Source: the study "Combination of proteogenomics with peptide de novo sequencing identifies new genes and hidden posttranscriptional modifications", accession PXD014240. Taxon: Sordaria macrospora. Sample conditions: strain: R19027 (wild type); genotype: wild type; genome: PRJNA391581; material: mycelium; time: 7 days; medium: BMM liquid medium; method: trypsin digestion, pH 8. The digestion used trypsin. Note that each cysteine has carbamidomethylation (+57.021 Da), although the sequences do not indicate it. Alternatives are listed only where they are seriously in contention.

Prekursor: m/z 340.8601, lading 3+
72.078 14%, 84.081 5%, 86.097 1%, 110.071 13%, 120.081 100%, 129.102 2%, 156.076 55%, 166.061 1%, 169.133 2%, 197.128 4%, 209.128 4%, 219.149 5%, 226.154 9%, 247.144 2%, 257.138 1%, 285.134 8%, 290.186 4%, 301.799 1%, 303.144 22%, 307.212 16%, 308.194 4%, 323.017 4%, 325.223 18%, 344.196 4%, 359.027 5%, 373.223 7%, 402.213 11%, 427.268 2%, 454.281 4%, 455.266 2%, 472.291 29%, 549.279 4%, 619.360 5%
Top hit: KPVFFVFH
Probability correct: 99%
Chemical formula: C54H73N11O9
Precursor mass error: -0.8 ppm
Matched intensity: 88%
Bonds covered: 6 of 7
Taxon: Sordaria macrospora
Neutral mass: 1019.558 Da
Ions assigned:
K-NH3 immonium: 84.081
H immonium: 110.071
F immonium: 120.081
y1+: 156.076
PV-CO internal: 169.133
PV internal: 197.128
b2-NH3+: 209.128
VF-CO internal: 219.149
b2+: 226.154
VF internal: 247.144
y2-H2O+: 285.134
y2+: 303.144
b3-H2O+: 307.212
b3-NH3+: 308.194
b3+: 325.223
PVF internal: 344.196
y3+: 402.213
b4-H2O+: 454.281
b4-NH3+: 455.266
b4+: 472.291
y4+: 549.279
b5+: 619.360